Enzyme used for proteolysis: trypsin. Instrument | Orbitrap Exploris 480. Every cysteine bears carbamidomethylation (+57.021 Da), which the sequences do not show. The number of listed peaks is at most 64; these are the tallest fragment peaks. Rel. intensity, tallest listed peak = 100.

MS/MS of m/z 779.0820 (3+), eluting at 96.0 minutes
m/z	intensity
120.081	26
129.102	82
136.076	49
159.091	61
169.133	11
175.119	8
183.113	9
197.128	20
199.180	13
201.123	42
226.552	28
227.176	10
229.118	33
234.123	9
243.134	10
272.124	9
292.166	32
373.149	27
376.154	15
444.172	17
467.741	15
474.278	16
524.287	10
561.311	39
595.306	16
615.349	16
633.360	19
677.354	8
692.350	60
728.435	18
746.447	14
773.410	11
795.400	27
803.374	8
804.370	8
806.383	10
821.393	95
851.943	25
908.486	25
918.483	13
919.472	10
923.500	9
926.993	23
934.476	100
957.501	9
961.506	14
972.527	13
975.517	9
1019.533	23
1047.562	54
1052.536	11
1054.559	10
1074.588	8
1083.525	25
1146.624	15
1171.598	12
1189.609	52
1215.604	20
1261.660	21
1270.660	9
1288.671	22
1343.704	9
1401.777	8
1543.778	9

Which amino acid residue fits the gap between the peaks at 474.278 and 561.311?
Peak-to-peak difference 87.033; matches serine (S), residue mass 87.032.

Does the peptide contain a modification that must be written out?
No, there is none to report.

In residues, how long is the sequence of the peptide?
Residues: 21.

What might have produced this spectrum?
EVYKLLGDGVDVLLEMSGNRK, almost certain

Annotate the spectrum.
934.476 (y8), 821.393 (y7), 129.102 (y1-18), 692.350 (y6), 1047.562 (y9), 1189.609 (b11), 136.076 (Y immonium), 201.123 (a2), 561.311 (y5), 229.118 (b2), 292.166 (int YK), 795.400 (y15^2+), 851.943 (y16^2+), 908.486 (y17^2+), 1288.671 (b12), 1261.660 (y11), 633.360 (b5), 728.435 (b6-18), 474.278 (y4), 595.306 (b11^2+), 615.349 (b5-18), 467.741 (y8^2+), 1146.624 (y10), 746.447 (b6), 199.180 (int LL-28), 918.483 (b8), 972.527 (y18^2+), 1171.598 (b11-18), 773.410 (precursor-17^3+), 227.176 (int LL), 524.287 (y9^2+), 243.134 (int LE), 272.124 (int DGV), 975.517 (b9), 957.501 (b9-18), 1270.660 (b12-18), 1343.704 (y12-17), 804.370 (y7-17), 1074.588 (b10)
Likely also present: DAWIPVIAEKYEFVNSTTVR (3+, m/z 780.07): 175.119 (y1), 373.149 (b3), 677.354 (y6), 1052.536 (y9), 1215.604 (y10), 1543.778 (y13)